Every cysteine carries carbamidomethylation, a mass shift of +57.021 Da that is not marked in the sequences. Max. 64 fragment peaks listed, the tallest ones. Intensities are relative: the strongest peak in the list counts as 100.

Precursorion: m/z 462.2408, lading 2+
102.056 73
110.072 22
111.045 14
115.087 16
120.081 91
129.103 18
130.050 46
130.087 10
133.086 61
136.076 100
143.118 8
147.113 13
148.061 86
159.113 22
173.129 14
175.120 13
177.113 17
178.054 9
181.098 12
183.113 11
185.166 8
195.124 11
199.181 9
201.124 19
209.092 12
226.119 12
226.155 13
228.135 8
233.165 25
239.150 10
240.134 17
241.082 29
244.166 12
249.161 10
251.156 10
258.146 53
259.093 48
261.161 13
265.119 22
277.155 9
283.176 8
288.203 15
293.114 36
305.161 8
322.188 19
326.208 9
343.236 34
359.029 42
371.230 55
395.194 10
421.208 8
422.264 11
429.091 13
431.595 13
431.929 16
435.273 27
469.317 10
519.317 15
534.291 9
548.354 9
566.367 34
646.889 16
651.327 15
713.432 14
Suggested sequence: ISGLIYEE
Certainty: probable, 95%
Calculated mass: 922.4648 Da; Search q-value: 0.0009; Cleavage: one end was not made by the enzyme; Stretches of unproven order: I1-S2, I5-E7
Identified fragments: 148.061 [y1], 201.124 [b2], 258.146 [b3], 371.230 [b4], 130.050 [y1-H2O], 259.093 [y2-H2O], 183.113 [b2-H2O], 240.134 [b3-H2O], 173.129 [a2], 343.236 [a4], 102.056 [Imm-E], 136.076 [Imm-Y]

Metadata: Organism(s): Homo sapiens. Experimental condition: strain: SK-MEL-103; material: cells; treatment: bait: empty vector (FLAG-S); extract: tandem affinity purification (anti-FLAG then S-protein). Proteins were digested with trypsin. Fragment spectra were generated by HCD and measured on Q Exactive.